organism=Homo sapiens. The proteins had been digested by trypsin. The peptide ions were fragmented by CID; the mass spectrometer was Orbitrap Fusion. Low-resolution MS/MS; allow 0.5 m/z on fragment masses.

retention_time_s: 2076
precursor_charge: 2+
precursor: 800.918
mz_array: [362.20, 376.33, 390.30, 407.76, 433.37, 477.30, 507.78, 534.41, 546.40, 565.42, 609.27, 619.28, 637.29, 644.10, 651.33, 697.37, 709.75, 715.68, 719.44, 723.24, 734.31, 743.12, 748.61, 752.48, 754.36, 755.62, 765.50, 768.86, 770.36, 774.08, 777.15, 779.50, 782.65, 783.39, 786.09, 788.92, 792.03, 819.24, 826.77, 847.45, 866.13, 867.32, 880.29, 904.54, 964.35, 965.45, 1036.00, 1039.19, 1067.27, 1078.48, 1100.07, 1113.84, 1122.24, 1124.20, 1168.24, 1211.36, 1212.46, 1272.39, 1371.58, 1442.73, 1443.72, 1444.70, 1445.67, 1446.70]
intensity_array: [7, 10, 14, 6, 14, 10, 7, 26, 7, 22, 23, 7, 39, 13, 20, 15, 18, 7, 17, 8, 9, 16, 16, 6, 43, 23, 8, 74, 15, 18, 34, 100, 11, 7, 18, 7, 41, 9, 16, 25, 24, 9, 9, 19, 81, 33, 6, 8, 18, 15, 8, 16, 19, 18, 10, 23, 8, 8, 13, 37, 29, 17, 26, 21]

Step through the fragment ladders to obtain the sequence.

Precursor: m/z 800.918; charge: 2+; neutral mass: 1599.821 Da.

y ions, from the C-terminus, starting at water plus a proton (19.018):
y1 376.33: +357.31 = K(+229.16)
y2 433.37: +57.04 = G
y3 534.41: +101.04 = T
y4 697.37: +162.96 = Y
y5 754.36: +56.99 = G
y7 964.35: +209.99 = a gap that could be L/I + P
y9 1211.36: +247.01 = a gap that could be C(+57.02) + S
The last y ion falls 389.47 short of MH+, which corresponds to C(+57.02) with the terminal +229.16

b ladder from the N-terminus, baseline proton = 1.007:
b1 390.30: +389.29 = C(+57.02) with the terminal +229.16
b2 477.30: +87.00 = S
b3 637.29: +159.99 = C(+57.02)
b4 734.31: +97.02 = P
b5 847.45: +113.14 = L/I
b6 904.54: +57.09 = G
b7 1067.27: +162.73 = Y
Step from the last b ion to MH+ less water: 515.55 = a gap of unknown composition

(tmt)-C(cam)SC(cam)PLGYTGK(tmt) matches; calculated mass 1599.815 Da. These steps cannot tell L from I.

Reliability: 99%
Ion assignments:
362.20  a1
376.33  y1
390.30  b1
433.37  y2
477.30  b2
534.41  y3
609.27  a3
619.28  b3-H2O
637.29  b3
697.37  y4
734.31  b4
754.36  y5
792.03  p-H2O^2+
847.45  b5
904.54  b6
964.35  y7
965.45  y7 isotope
1067.27  b7
1211.36  y9
1212.46  y9 isotope